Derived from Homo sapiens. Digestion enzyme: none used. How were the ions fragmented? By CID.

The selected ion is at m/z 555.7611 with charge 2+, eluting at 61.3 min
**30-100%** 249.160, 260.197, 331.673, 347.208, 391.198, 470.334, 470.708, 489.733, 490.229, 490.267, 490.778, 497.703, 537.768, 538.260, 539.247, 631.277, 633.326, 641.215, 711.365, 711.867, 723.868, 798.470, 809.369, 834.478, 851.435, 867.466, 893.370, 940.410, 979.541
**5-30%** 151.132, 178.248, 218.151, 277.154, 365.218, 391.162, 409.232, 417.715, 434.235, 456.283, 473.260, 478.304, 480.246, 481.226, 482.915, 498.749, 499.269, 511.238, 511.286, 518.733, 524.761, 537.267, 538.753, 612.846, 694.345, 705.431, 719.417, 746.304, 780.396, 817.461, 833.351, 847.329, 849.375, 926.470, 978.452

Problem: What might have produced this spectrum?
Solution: GLMDDVDFKA
Conf.: confident
Not ruled out: n/a

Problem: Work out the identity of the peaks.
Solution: 940.410 -> y8 | 631.277 -> b6 | 893.370 -> b8 | 809.369 -> y7 | 490.267 -> int. VDFK | 470.708 -> y8(2+) | 391.198 -> int. DFK | 347.208 -> y3-H2O | 511.238 -> b9(2+) | 480.246 -> y4 | 518.733 -> y9-NH3(2+) | 746.304 -> b7 | 218.151 -> y2 | 694.345 -> y6 | 365.218 -> y3

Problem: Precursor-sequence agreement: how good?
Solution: The error is +1.2 ppm relative to the theoretical m/z of 555.7604.

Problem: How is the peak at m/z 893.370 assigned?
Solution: What appears at m/z 893.370 is b8, namely the first 8 residues (GLMDDVDF), charge 1+.

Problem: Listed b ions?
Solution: b6, b7, b8 and b9.

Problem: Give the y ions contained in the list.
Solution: y2, y3, y4, y6, y7 and y8.